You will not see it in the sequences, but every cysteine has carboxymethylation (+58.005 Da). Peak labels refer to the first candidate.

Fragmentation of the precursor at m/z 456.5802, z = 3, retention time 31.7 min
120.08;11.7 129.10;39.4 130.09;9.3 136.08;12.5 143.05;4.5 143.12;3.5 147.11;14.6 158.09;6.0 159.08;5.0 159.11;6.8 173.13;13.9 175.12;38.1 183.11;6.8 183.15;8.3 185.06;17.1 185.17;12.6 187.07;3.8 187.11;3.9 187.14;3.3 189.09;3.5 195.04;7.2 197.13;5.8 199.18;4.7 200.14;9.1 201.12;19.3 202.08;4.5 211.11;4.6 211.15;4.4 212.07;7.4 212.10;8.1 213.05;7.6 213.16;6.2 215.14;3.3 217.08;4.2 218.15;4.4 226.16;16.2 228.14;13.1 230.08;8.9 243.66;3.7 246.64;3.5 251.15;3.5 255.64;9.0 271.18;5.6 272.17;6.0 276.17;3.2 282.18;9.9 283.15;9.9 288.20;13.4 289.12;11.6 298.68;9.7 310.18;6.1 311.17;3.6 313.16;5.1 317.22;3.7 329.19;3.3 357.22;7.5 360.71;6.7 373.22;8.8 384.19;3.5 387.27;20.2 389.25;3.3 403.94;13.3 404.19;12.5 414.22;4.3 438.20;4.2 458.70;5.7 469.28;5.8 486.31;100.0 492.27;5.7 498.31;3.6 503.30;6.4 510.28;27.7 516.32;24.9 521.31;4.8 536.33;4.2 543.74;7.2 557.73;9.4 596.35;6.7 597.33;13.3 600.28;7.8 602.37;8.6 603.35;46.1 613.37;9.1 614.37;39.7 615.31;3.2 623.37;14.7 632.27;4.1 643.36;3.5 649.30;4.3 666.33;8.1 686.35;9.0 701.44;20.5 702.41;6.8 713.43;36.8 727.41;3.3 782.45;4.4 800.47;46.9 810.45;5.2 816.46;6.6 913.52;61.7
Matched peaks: 913.52 (y8), 603.35 (y5), 175.12 (y1), 516.32 (y4), 387.27 (y3), 288.20 (y2), 230.08 (b2), 666.33 (b6), 213.05 (b2-NH3), 212.07 (b2-H2O), 702.41 (y6), 816.46 (y7), 158.09 (y1-NH3), 271.18 (y2-NH3), 521.31 (y9 2+), 202.08 (a2), 649.30 (b6-NH3), 438.20 (b4-NH3), 536.33 (int(PKPNV)), 311.17 (int(PNV)), 498.31 (y4-H2O)
Best hit: DNPKPNVSEVLR
Match confidence: 99%
Chemical formula: C58H98N18O20
Bond coverage: 10 of 11
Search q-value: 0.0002
Measured neutral mass: 1366.719 Da
Residues the ladder does not order: D1-N2

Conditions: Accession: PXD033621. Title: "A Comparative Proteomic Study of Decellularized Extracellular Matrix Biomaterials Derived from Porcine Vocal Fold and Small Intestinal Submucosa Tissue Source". organism=Sus scrofa. The sample: material: vocal fold; treatment: decellularized. Protein cleavage by trypsin. The data come from Orbitrap Fusion.